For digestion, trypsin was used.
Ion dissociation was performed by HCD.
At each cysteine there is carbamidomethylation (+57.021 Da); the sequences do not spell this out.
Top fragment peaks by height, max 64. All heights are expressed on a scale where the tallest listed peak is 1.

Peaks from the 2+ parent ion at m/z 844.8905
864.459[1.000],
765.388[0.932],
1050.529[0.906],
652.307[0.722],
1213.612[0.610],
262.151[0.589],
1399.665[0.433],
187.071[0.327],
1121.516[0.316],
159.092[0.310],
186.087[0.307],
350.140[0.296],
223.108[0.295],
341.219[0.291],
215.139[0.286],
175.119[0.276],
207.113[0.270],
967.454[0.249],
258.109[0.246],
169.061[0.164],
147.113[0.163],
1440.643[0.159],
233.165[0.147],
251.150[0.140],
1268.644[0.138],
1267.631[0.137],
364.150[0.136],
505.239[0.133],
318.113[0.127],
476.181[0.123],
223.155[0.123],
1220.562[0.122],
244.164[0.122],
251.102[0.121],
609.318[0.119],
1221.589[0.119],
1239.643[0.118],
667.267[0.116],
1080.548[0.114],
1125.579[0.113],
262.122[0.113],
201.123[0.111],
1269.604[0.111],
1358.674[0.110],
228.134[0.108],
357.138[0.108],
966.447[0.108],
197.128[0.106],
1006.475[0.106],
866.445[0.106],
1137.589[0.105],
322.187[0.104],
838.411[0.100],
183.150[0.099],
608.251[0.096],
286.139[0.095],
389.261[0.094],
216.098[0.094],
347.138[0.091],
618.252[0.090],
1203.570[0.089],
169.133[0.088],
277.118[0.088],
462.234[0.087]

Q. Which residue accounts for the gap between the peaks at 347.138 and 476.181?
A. Gap 129.043: glutamate (E), residue mass 129.043.

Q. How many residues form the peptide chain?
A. It contains 14 residues.

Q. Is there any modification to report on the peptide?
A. None to report.

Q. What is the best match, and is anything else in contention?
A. ASMGEYWVIFQDSR (99%)

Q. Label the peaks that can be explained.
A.
- 864.46: y7+
- 765.39: y6+
- 1050.53: y8+
- 652.31: y5+
- 1213.61: y9+
- 262.15: y2+
- 1399.67: y11+
- 187.07: int. GE
- 159.09: Imm-W
- 175.12: y1+
- 169.06: int. GE-H2O
- 505.24: y4+
- 318.11: int. MGE
- 476.18: b5+
- 262.12: a3+
- 347.14: b4+

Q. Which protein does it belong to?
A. FecR protein domain-containing protein (Bd2101, Q6MLB3, Bdellovibrio bacteriovorus), residues 96 to 109.